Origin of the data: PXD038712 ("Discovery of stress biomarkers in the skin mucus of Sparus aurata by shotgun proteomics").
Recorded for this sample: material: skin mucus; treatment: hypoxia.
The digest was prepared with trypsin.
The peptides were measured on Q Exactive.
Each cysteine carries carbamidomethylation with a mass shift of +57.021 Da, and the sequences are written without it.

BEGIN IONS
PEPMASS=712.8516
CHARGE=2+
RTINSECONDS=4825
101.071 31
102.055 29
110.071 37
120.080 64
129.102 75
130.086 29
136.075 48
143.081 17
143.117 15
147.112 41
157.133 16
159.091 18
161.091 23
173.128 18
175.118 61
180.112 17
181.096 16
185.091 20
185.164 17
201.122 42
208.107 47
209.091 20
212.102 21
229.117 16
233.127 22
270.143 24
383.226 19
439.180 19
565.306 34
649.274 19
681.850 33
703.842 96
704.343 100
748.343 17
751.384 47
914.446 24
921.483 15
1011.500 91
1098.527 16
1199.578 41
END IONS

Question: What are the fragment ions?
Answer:
175.118	y1
565.306	y4
751.384	y5
914.446	y6
1011.500	y7
1098.527	y8
1199.578	y9
208.107	b2-H2O
209.091	b2-NH3
101.071	a1
703.842	precursor-H2O++
185.091	int. SP
136.075	imm. Y
159.091	imm. W
704.343	precursor-H2O++ iso1

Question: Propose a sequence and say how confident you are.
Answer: {"QPTSPYWYQVR": "almost certain"}

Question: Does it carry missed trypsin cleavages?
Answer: Zero missed sites.

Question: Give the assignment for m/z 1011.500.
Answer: m/z 1011.500, ion y7, the last 7 residues (PYWYQVR), charge 1+.